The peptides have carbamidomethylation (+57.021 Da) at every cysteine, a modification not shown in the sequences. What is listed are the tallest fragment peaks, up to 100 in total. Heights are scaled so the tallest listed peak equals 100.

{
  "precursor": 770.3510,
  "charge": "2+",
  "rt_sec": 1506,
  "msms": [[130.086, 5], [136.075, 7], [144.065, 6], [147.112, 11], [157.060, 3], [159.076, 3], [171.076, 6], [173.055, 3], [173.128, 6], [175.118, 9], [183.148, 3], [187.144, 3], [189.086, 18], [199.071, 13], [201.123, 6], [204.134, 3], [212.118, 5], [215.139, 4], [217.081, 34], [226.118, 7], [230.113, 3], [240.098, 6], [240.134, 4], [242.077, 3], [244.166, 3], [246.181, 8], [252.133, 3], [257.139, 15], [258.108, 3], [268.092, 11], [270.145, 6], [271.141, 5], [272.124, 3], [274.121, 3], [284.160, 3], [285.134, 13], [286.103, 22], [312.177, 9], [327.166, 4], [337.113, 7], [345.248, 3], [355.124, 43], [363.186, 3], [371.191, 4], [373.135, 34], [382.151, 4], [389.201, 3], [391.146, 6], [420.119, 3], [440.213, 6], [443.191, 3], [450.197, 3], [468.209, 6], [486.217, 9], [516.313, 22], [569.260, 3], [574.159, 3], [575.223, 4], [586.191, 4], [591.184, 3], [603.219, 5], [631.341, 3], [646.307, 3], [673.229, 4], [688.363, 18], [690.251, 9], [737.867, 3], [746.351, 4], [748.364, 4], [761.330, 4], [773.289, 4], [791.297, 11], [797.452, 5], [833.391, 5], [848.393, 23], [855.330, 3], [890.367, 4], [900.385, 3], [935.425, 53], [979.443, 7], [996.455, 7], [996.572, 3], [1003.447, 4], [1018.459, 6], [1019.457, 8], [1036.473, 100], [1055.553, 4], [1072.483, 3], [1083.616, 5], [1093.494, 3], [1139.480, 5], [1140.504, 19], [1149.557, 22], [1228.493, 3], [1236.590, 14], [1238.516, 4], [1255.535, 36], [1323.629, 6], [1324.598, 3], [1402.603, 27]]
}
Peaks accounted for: y10 at 1036.473; y9 at 935.425; b4-H2O at 373.135; b2 at 217.081; y8 at 848.393; y5 at 516.313; b3-H2O at 286.103; y11 at 1149.557; a2 at 189.086; y7 at 688.363; y12 at 1236.590; b2-H2O at 199.071; y1 at 147.112; b5-H2O at 486.217; y2 at 246.181; internal SI at 201.123; y13 at 1323.629; b4 at 391.146; y10-H2O at 1018.459; internal SI-CO at 173.128; y1-NH3 at 130.086; internal GNV at 271.141; internal IT at 215.139; y3 at 345.248; internal SCGD at 420.119; y6 at 631.341; internal GD at 173.055; internal TSSI at 389.201; internal IT-CO at 187.144
Likeliest peptide: DTSSITSCGDGNVVK [99%]
Calculated mass: 1538.6883 Da
Precursor error: -0.5 ppm
Protein match: Nuclear receptor coactivator 3 (NCOA3, Q9Y6Q9)
Protein positions: 709-723
Neutral mass: 1538.687 Da

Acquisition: Species of origin: Homo sapiens. Conditions of this sample: strain: HEK-293T; material: cells; genotype: transient overexpression of murine AIB1 exon 5 skipped isoform (AIB1∆5); time: 24 h after transfection; treatment: pull-down with anti-AIB1 antibody; extract: AIB1 immunoprecipitate. The digesting enzyme was trypsin. MS instrument: Orbitrap Fusion Lumos | fragmentation: HCD.